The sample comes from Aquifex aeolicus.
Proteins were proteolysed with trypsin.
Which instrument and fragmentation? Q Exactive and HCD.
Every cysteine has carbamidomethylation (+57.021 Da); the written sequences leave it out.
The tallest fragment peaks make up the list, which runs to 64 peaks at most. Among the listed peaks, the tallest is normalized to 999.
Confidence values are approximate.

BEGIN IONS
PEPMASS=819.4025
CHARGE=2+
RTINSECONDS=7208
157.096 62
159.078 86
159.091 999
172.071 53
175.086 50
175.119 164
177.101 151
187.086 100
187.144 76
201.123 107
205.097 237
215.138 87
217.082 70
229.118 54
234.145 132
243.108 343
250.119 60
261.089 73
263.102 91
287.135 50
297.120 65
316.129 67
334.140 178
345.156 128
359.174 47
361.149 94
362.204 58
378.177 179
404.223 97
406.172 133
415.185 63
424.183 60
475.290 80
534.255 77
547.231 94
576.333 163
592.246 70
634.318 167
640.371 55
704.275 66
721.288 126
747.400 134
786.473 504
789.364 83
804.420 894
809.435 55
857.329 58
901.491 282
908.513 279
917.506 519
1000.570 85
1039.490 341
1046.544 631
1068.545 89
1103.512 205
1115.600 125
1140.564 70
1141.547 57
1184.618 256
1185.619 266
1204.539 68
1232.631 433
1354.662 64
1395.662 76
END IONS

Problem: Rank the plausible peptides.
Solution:
- AGNYWEIGLTETQR [firm]

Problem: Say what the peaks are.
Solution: 175.119 -> y1, 404.223 -> y3, 634.318 -> y5, 747.400 -> y6, 804.420 -> y7, 917.506 -> y8, 1046.544 -> y9, 1232.631 -> y10, 243.108 -> b3, 406.172 -> b4, 592.246 -> b5, 721.288 -> b6, 704.275 -> b6-NH3, 378.177 -> a4, 172.071 -> GN internal, 187.144 -> LT-CO internal, 215.138 -> LT internal, 316.129 -> WE internal, 159.091 -> immonium W

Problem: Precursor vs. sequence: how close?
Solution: The calculated m/z comes out at 819.3995, for an error of +3.6 ppm.

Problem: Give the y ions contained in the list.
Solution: y1, y3, y5, y6, y7, y8, y9 and y10.

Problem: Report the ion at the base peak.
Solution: m/z: 159.091 | Ion: immonium W | Description: the immonium ion of tryptophan

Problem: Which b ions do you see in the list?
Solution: b3, b4, b5 and b6.